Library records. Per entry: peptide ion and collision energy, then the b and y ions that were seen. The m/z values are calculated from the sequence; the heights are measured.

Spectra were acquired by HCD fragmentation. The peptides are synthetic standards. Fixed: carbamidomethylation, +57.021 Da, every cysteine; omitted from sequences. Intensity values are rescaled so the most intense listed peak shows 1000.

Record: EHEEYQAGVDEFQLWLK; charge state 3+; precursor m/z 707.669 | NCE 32
147.113 [809] "y1",
260.197 [552] "y2",
263.101 [87] "b4++",
267.109 [248] "b2",
396.151 [324] "b3",
408.662 [115] "b6++",
417.747 [152] "y6++",
444.180 [95] "b7++",
446.276 [338] "y3",
472.691 [95] "b8++",
482.269 [79] "y7++",
522.225 [228] "b9++",
525.194 [291] "b4",
559.360 [192] "y4",
644.260 [101] "b11++",
687.419 [224] "y5",
688.257 [166] "b5",
816.316 [462] "b6",
834.487 [299] "y6",
863.428 [80] "y14++",
887.353 [59] "b7",
944.374 [447] "b8",
963.530 [172] "y7",
1043.443 [123] "b9",
1078.557 [1000] "y8",
1234.647 [19] "y10",
1287.512 [44] "b11",
1305.684 [61] "y11"

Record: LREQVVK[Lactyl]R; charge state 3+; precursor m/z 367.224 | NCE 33
175.119 [609] "y1",
200.121 [18] "b3++",
237.655 [49] "y3++",
264.150 [25] "b4++",
270.192 [141] "b2",
375.235 [884] "y2",
399.235 [199] "b3",
474.303 [1000] "y3",
493.791 [94] "y7++",
527.294 [585] "b4",
573.372 [168] "y4",
626.362 [132] "b5",
830.473 [17] "y6"

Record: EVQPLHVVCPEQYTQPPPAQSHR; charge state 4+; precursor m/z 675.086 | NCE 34
175.119 [168] "y1",
229.118 [66] "b2",
264.138 [42] "y4++",
312.178 [35] "y2",
348.183 [75] "y6++",
357.177 [47] "b3",
396.709 [309] "y7++",
445.236 [426] "y8++",
527.268 [25] "y4",
598.306 [75] "y5",
644.821 [55] "b11++",
665.323 [32] "y17+++",
695.358 [354] "y6",
704.373 [29] "b6",
792.411 [375] "y7",
803.441 [44] "b7",
889.464 [1000] "y8",
902.509 [52] "b8",
1017.522 [107] "y9",
1062.540 [82] "b9",
1118.570 [70] "y10",
1281.633 [35] "y11",
1288.635 [45] "b11"

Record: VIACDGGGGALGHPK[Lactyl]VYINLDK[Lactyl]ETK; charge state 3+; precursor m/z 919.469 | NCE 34
147.113 [186] "y1",
213.160 [1000] "b2",
248.160 [356] "y2",
284.197 [243] "b3",
377.203 [126] "y3",
577.319 [331] "y4",
692.346 [210] "y5",
796.432 [162] "y12++",
805.430 [138] "y6",
893.473 [66] "y14++",
919.473 [485] "y7",
1014.044 [109] "y17++",
1032.557 [128] "y8",
1042.555 [86] "y18++",
1071.066 [110] "y19++",
1099.576 [225] "y20++",
1157.090 [194] "y21++",
1195.620 [234] "y9",
1294.689 [187] "y10",
1591.858 [792] "y12"